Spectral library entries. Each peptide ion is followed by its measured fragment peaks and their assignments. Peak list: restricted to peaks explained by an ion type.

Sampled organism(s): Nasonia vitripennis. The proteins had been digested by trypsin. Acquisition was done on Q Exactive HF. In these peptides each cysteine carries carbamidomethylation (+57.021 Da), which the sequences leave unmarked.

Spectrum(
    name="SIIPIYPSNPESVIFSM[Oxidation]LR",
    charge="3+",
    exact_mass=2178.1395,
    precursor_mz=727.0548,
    ms2=[(201.123, 100, "b2+"), (669.337, 98, "y5+"), (173.128, 75, "a2+"), (782.424, 73, "y6+"), (1194.609, 49, "y10+"), (605.341, 47, "y5-CH4SO+"), (968.524, 44, "y8+"), (522.271, 43, "y4+"), (718.421, 39, "y6-CH4SO+"), (672.334, 38, "internal PIYPSN"), (1492.750, 33, "y13+"), (374.207, 31, "internal PIY"), (175.119, 26, "y1+"), (314.206, 25, "b3+"), (828.411, 22, "y14++"), (1130.624, 21, "y10-CH4SO+"), (881.499, 21, "y7+"), (299.136, 20, "internal PSN"), (738.357, 19, "y13-NH3++"), (1428.750, 16, "y13-CH4SO+"), (746.877, 14, "y13++"), (687.402, 14, "b6+")]
)
Certainty: 0.99

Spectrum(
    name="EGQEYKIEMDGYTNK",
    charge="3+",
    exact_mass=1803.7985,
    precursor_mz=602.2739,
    ms2=[(129.102, 100, "y1-H2O+"), (697.313, 55, "y6+"), (297.119, 49, "b3-H2O+"), (582.288, 47, "y5+"), (828.351, 37, "y7+"), (426.162, 34, "b4-H2O+"), (136.075, 31, "immonium Y"), (362.203, 30, "y3+"), (830.400, 28, "b7-H2O+"), (1070.478, 24, "y9+"), (186.087, 21, "internal GQ"), (169.060, 21, "b2-H2O+"), (292.164, 18, "internal YK"), (959.443, 18, "b8-H2O+"), (261.155, 17, "y2+"), (589.223, 16, "b5-H2O+"), (599.793, 14, "y10++"), (147.112, 14, "y1+"), (681.324, 12, "y11++"), (939.386, 12, "y8-H2O+"), (258.107, 12, "internal QE"), (244.129, 4, "y2-NH3+"), (216.097, 4, "internal TN")]
)
Certainty: 0.99

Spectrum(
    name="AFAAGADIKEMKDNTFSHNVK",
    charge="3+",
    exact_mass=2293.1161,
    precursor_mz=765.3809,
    ms2=[(191.117, 100, "a2+"), (219.113, 88, "b2+"), (1038.511, 77, "y19++"), (967.477, 72, "y17++"), (290.149, 66, "b3+"), (1002.991, 65, "y18++"), (846.432, 31, "y14++ M+1"), (423.237, 20, "b9++"), (903.441, 19, "y15++"), (958.957, 18, "b18-H2O++"), (845.930, 18, "y14++"), (789.387, 17, "y13++"), (946.477, 17, "y8+"), (938.965, 17, "y16++"), (1061.502, 16, "y9+"), (994.482, 15, "y18-NH3++"), (894.425, 14, "y15-H2O++"), (1450.698, 12, "y12+ M+1"), (584.317, 12, "y5+"), (731.387, 11, "y6+"), (1029.508, 11, "y19-H2O++"), (929.949, 11, "y16-H2O++"), (1449.697, 10, "y12+"), (244.093, 10, "internal GAD"), (361.188, 9, "b4+"), (1189.595, 5, "y10+"), (958.477, 5, "y17-H2O++")]
)
Certainty: 0.99

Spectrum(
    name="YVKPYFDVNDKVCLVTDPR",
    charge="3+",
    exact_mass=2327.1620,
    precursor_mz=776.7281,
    ms2=[(272.171, 100, "y2+"), (235.143, 11, "a2+"), (969.474, 10, "y16++"), (860.427, 6, "y7+"), (175.118, 6, "y1+"), (1029.004, 4, "b17++"), (263.138, 4, "b2+"), (523.219, 3, "internal PYFD"), (959.494, 3, "y8+"), (228.169, 2, "internal VK"), (255.144, 2, "y2-NH3+"), (261.123, 2, "internal PY"), (920.953, 2, "b15++"), (1033.524, 2, "y17++"), (587.311, 2, "y5+"), (254.161, 2, "y2-H2O+"), (960.479, 2, "y16-H2O++"), (233.128, 2, "internal PY-CO"), (700.399, 2, "y6+"), (1242.584, 2, "b10+ M+1"), (1241.572, 1, "b10+"), (1316.665, 1, "y11+"), (274.122, 1, "internal CL"), (391.232, 1, "b3+"), (913.440, 1, "b7+"), (622.286, 1, "internal PYFDV"), (839.411, 1, "y14++"), (1087.585, 1, "y9+")]
)
Certainty: 0.99